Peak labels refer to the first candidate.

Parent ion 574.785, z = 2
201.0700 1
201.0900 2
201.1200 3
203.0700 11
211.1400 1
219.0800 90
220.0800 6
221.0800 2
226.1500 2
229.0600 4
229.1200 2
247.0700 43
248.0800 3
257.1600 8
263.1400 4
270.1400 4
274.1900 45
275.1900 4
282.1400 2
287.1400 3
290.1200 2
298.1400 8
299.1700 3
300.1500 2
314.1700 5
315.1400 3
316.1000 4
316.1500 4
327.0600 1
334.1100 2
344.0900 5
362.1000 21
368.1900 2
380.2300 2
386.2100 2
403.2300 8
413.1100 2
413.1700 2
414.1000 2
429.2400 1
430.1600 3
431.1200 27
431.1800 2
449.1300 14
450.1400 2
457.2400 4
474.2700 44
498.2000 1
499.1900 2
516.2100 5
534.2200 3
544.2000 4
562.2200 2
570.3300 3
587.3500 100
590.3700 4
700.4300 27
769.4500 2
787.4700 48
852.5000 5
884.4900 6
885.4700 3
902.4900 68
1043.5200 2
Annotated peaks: a2 at 219.0800 | b2-H2O at 229.0600 | int. EV at 229.1200 | b2 at 247.0700 | y2-NH3 at 257.1600 | y2 at 274.1900 | int. DSI-H2O at 298.1400 | int. IAE at 314.1700 | int. DSI at 316.1500 | a3 at 334.1100 | b3-H2O at 344.0900 | b3 at 362.1000 | y3-NH3 at 386.2100 | y3 at 403.2300 | b4-H2O at 431.1200 | b4 at 449.1300 | y4-NH3 at 457.2400 | y4 at 474.2700 | a5 at 534.2200 | b5-H2O at 544.2000 | b5 at 562.2200 | y5-NH3 at 570.3300 | y5 at 587.3500 | y6 at 700.4300 | y7-H2O at 769.4500 | y7 at 787.4700 | y8-H2O at 884.4900 | y8-NH3 at 885.4700 | y8 at 902.4900
Peptide: DMDSIIAEVR
How sure: 0.99
Monoisotopic mass: 1147.5543 Da; Explained intensity: 86%; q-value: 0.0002; Measured neutral mass: 1147.555 Da; Specificity: one end was not made by the enzyme

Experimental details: The sample was obtained from Rattus norvegicus. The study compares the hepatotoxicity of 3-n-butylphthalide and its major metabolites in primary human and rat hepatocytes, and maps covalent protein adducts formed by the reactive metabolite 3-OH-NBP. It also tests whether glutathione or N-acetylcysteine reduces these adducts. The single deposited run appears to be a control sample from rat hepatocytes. Primary rat hepatocyte proteins digested and analysed by LC-MS/MS on a Q Exactive HF-X to identify 3-OH-NBP-modified Cys, Lys and Ser sites. Proteins were digested with trypsin. Instrument for these spectra: Q Exactive HF-X.